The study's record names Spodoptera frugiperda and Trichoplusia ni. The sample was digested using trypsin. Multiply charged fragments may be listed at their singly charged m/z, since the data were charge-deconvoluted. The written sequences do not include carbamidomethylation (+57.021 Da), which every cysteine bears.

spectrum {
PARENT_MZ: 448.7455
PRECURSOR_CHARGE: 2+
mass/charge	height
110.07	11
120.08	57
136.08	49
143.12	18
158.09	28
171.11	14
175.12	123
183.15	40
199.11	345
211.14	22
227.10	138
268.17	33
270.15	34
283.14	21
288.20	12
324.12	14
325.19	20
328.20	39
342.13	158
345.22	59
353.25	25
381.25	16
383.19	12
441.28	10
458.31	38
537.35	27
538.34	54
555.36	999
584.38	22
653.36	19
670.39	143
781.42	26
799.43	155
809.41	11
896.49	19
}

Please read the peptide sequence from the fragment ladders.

The uncharged mass of the precursor at m/z 448.7455 (2+) is 895.476 Da.

The y-ion series, read from the C-terminus, with a start of 19.018 (water plus a proton):
y1 175.12: +156.10 = R
y2 288.20: +113.08 = L/I
y3 345.22: +57.02 = G
y4 458.31: +113.09 = L/I
y5 555.36: +97.05 = P
y6 670.39: +115.03 = D
y7 799.43: +129.04 = E
How far from the last y ion to MH+? 97.05 = P

b series, read from the N-terminus, starting from a proton (1.007):
b2 227.10: +226.09 = possibly E + P
b3 342.13: +115.03 = D

The peptide PEDPIGIR is the match, with a theoretical mass of 895.476 Da. The masses do not tell L from I, so that choice is not read from the ladders.

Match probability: 99%
Matched peaks:
175.12,y1 +R
288.20,y2 +I
345.22,y3 +G
458.31,y4 +I
555.36,y5 +P
670.39,y6 +D
799.43,y7 +E
227.10,b2 +PE
342.13,b3 +D
158.09,y1-NH3
328.20,y3-NH3
441.28,y4-NH3
538.34,y5-NH3
653.36,y6-NH3
781.42,y7-H2O
324.12,b3-H2O
199.11,a2
896.49,p
143.12,int IG-CO
171.11,int IG
183.15,int PI-CO
211.14,int PI
268.17,int PIG
381.25,int PIGI
383.19,int DPIG